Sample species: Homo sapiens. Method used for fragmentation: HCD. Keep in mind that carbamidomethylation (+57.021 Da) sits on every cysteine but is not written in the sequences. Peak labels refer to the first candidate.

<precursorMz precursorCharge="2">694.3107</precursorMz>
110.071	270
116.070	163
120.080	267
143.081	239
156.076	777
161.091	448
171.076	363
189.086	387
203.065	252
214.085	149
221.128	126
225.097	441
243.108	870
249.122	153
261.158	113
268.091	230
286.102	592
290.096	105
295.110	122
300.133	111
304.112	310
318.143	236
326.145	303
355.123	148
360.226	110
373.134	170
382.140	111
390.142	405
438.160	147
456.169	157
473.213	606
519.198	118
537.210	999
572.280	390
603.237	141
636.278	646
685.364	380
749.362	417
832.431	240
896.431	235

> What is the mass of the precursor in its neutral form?
1386.607 Da, obtained as 2 × (m/z − 1.00728).

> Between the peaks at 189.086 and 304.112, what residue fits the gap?
The observed gap, 115.026, agrees with the residue mass of aspartate (D), 115.027.

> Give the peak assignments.
mz,ion
110.071,Imm-H
120.080,Imm-F
156.076,y1
161.091,a2
171.076,b2-H2O
189.086,b2
203.065,SD internal
221.128,TF-CO internal
225.097,y2-H2O
243.108,y2
249.122,TF internal
261.158,FL internal
286.102,b3-H2O
290.096,SDS internal
295.110,FM[+15.9949] internal
304.112,b3
326.145,y3-CH4SO
360.226,FLV internal
373.134,b4-H2O
382.140,FM[+15.9949]S internal
390.142,y3
473.213,y4-CH4SO
519.198,y4-H2O
537.210,y4
572.280,y5-CH4SO
636.278,y5
685.364,y6-CH4SO
749.362,y6
832.431,y7-CH4SO
896.431,y7

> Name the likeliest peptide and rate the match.
TSDSTFLVFM[+15.9949]SH (0.99)

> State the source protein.
Caspase-1 (CASP1, P29466), residues 226 to 237.

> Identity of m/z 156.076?
The annotation at m/z 156.076 is y1, which stands for the last residue (H), charge 1+.

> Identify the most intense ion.
The ion y4 gives the peak at m/z 537.210; it corresponds to the last 4 residues (FMSH), charge 1+.